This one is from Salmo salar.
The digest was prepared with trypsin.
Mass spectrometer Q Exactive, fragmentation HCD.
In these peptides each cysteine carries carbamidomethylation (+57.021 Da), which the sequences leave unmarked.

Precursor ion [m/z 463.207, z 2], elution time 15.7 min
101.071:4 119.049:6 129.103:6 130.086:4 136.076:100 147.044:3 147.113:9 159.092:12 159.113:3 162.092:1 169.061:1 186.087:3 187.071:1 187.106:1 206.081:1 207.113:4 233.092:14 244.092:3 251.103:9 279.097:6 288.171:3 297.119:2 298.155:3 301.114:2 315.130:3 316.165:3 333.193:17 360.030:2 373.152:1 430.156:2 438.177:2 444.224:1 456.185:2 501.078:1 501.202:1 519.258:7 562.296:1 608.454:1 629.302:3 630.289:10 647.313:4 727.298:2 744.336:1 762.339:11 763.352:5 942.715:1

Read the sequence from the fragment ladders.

Precursor m/z = 463.207, charge = 2+, neutral mass = 924.399 Da.

y series read C-terminus first; origin at water plus a proton (19.018):
y1 147.113: +128.095 = K
y2 333.193: +186.080 = W
y(n) 519.258: +186.065 = a gap, perhaps W, or A + D, or E + G
y(n) 647.313: +128.055 = Q
y(n) 762.339: +115.026 = D
From: last y ion; to: whole peptide (MH+); difference: 163.07 = Y

The steps fix YDQ[186.065]WK, where a mass stands for residues that they leave open.

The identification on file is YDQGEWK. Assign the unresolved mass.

186.065 Da is GE, whose residues add up to 186.064.
The whole peptide comes to 924.398 Da, against 924.399 measured.

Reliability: 0.99
Peak assignments: 136.076 [imm Y], 333.193 [y2+], 159.092 [imm W], 762.339 [y6+], 630.289 [y5-NH3+], 147.113 [y1+], 251.103 [a2+], 519.258 [y4+], 129.103 [y1-H2O+], 279.097 [b2+], 130.086 [y1-NH3+], 101.071 [imm Q], 647.313 [y5+], 629.302 [y5-H2O+], 316.165 [y2-NH3+], 186.087 [internal-QG], 244.092 [internal-DQ], 315.130 [internal-QGE], 430.156 [internal-DQGE], 301.114 [internal-DQG], 297.119 [internal-QGE-H2O], 373.152 [internal-GEW], 744.336 [y6-H2O+], 444.224 [y3-H2O+], 187.071 [internal-GE], 169.061 [internal-GE-H2O]